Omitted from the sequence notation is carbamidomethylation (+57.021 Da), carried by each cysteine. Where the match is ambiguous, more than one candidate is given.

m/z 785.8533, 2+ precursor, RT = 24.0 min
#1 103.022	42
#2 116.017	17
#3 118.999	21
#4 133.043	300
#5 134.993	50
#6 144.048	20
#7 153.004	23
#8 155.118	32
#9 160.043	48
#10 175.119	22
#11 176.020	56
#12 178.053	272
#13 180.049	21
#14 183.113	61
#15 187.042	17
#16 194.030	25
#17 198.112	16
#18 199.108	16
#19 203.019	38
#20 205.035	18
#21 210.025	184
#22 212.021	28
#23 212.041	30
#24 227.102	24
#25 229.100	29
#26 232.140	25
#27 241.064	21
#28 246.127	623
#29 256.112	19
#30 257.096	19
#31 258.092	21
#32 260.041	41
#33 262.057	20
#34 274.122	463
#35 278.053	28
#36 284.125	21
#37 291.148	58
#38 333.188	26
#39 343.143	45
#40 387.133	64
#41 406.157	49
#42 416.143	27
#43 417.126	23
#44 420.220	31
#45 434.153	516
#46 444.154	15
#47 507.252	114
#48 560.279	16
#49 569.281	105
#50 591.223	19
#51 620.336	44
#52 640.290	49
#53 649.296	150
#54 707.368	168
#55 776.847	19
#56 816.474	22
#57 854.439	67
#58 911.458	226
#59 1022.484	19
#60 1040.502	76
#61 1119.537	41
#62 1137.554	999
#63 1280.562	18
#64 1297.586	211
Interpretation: none found
Neutral mass: 1569.692 Da

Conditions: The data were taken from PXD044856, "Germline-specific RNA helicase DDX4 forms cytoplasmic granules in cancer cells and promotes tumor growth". In terms of species, the sample is from Homo sapiens. The peptides come from proteins digested with trypsin. Mass spectrometer: LTQ Orbitrap Elite. Fragmentation method: HCD.